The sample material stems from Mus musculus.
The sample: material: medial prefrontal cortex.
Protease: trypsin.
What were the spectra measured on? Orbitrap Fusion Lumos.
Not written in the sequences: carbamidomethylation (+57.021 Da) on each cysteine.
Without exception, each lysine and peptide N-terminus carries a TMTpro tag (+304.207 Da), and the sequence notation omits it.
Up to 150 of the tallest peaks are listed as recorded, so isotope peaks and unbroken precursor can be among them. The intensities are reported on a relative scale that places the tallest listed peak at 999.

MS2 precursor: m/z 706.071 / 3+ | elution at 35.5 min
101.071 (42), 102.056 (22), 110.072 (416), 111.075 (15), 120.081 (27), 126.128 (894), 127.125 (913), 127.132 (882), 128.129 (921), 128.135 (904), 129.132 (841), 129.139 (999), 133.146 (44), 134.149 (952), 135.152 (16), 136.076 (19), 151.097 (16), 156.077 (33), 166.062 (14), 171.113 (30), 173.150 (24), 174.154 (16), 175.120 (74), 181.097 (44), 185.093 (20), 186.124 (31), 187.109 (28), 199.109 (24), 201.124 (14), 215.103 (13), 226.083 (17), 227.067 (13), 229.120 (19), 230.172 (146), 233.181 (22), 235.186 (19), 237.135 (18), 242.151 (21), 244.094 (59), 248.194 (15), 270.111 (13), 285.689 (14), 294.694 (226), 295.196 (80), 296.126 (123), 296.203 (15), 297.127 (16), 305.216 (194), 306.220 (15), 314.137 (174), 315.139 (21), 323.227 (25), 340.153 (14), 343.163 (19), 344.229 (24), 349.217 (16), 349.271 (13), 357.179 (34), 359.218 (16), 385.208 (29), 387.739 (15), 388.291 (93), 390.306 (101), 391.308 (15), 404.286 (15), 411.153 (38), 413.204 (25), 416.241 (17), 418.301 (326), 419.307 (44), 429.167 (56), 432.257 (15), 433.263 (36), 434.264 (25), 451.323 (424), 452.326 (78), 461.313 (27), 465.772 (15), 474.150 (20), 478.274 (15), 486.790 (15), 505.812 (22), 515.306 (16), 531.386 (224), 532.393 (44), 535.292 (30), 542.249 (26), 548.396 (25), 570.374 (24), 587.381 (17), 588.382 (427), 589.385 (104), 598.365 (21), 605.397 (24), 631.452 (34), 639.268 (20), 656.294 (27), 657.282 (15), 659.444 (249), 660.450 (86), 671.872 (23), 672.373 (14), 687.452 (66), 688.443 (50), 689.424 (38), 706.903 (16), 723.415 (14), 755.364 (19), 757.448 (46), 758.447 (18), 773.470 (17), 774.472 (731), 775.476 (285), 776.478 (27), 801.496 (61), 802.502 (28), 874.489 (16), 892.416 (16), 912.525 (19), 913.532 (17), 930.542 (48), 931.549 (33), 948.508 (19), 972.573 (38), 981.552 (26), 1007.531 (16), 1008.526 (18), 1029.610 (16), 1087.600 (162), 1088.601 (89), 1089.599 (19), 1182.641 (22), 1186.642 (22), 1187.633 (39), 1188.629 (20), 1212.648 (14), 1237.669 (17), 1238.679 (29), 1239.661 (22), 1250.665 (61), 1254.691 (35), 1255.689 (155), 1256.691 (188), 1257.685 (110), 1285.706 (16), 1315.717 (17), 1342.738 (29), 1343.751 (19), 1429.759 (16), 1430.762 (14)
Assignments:
451.323 y1 +K
588.382 y2 +H
294.694 y2^2+
687.452 y3 +V
344.229 y3^2+
801.496 y4 +N
930.542 y5 +E
465.772 y5^2+
1029.610 y6 +V
515.306 y6^2+
1342.738 y9 +PTD
671.872 y9^2+
418.301 b1 +I
531.386 b2 +L
659.444 b3 +Q
774.472 b4 +D
972.573 b6 +PT
1087.600 b7 +D
1315.717 b9 +VE
1429.759 b10 +N
570.374 y2-H2O
912.525 y5-H2O
757.448 b4-NH3
390.306 a1
631.452 a3
171.113 internal PT-CO
181.097 internal PT-H2O
187.109 internal DV-CO
199.109 internal PT
201.124 internal VE-CO
215.103 internal DV
229.120 internal VE
237.135 internal VH
242.151 internal LQ
244.094 internal QD
296.126 internal DPT-H2O
314.137 internal DPT
343.163 internal VEN
357.179 internal LQD
413.204 internal PTDV
429.167 internal DPTD
542.249 internal PTDVE
656.294 internal PTDVEN
101.071 imm Q
102.056 imm E
110.072 imm H
305.216 intact tag
126.128 reporter ion
127.125 reporter ion
127.132 reporter ion
128.129 reporter ion
128.135 reporter ion
129.132 reporter ion
129.139 reporter ion
133.146 reporter ion
134.149 reporter ion
135.152 reporter ion
111.075 imm H iso1
295.196 y2^2+ iso1
297.127 internal DPT-H2O iso1
306.220 intact tag iso1
315.139 internal DPT iso1
391.308 a1 iso1
419.307 b1 iso1
452.326 y1 iso1
532.393 b2 iso1
589.385 y2 iso1
660.450 b3 iso1
672.373 y9^2+ iso1
758.447 b4-NH3 iso1
775.476 b4 iso1
776.478 b4 iso2
802.502 y4 iso1
913.532 y5-H2O iso1
931.549 y5 iso1
1088.601 b7 iso1
1089.599 b7 iso2
1343.751 y9 iso1
1430.762 b10 iso1
Ranking:
- ILQDPTDVENVHK | 0.99
Calculated mass: 2115.1821 Da | Protein: Serine/threonine-protein kinase ULK2 (Ulk2, Q9QY01) | Location: 1006-1018 | Observed mass: 2115.191 Da | Residues the ladder does not order: P5-T6